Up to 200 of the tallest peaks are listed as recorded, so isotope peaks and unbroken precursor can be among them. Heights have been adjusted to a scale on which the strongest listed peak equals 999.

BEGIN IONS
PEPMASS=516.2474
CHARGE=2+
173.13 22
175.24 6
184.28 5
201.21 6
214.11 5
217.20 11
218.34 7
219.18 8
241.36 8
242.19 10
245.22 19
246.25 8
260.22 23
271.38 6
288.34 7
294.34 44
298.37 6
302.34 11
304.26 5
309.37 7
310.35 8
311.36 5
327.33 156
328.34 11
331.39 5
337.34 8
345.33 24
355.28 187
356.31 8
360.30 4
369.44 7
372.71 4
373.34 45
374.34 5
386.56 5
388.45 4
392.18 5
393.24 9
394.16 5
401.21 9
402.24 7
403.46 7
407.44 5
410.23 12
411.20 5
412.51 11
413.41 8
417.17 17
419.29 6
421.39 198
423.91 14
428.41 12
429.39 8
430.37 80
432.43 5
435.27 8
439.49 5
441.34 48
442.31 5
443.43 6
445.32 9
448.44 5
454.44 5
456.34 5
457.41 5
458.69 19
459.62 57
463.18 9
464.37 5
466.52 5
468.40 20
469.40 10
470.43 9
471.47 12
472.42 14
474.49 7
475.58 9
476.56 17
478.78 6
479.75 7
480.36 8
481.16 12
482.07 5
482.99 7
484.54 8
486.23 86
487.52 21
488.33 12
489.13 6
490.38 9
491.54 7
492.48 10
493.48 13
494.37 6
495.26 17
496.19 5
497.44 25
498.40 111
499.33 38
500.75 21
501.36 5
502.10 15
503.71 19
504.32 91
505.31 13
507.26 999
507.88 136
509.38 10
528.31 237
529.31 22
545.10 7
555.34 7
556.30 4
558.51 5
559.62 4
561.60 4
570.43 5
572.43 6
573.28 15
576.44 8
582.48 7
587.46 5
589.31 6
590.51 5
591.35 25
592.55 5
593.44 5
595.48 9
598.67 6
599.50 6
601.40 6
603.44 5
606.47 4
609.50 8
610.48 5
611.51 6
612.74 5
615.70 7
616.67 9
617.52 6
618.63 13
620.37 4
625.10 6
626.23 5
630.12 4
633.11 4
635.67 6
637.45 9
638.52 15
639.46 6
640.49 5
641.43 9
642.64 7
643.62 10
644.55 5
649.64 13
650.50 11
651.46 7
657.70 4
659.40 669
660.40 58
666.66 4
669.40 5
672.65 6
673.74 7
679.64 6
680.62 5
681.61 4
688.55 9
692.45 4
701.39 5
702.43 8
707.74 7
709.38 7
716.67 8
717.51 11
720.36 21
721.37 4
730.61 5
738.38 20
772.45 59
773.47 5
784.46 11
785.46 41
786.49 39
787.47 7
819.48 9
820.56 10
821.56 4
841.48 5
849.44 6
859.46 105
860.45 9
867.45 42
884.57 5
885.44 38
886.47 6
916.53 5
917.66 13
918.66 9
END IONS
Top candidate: GDSLMSFFK [0.99]
PTMs: none; Calculated mass: 1030.4794 Da; Error: +0.9 ppm; Bonds covered: 7 of 8; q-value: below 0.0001
Peak assignments: 173.13 b2, 260.22 b3, 294.34 y2, 345.33 a4, 355.28 b4-H2O, 356.31 b4-H2O iso1, 373.34 b4, 374.34 b4 iso1, 421.39 y7-H2O++, 430.37 y7++, 441.34 y3, 442.31 y3 iso1, 486.23 b5-H2O, 504.32 b5, 505.31 b5 iso1, 507.26 parent-H2O++, 528.31 y4, 529.31 y4 iso1, 591.35 b6, 592.55 b6 iso1, 659.40 y5, 660.40 y5 iso1, 720.36 b7-H2O, 721.37 b7-H2O iso1, 738.38 b7, 772.45 y6, 773.47 y6 iso1, 859.46 y7, 860.45 y7 iso1, 867.45 b8-H2O, 885.44 b8, 886.47 b8 iso1

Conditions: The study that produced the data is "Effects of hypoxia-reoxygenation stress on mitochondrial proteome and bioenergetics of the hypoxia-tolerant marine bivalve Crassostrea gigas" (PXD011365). Biological source: Magallana gigas. Peptides were generated by digestion with trypsin. Low-resolution MS/MS; allow 0.5 m/z on fragment masses.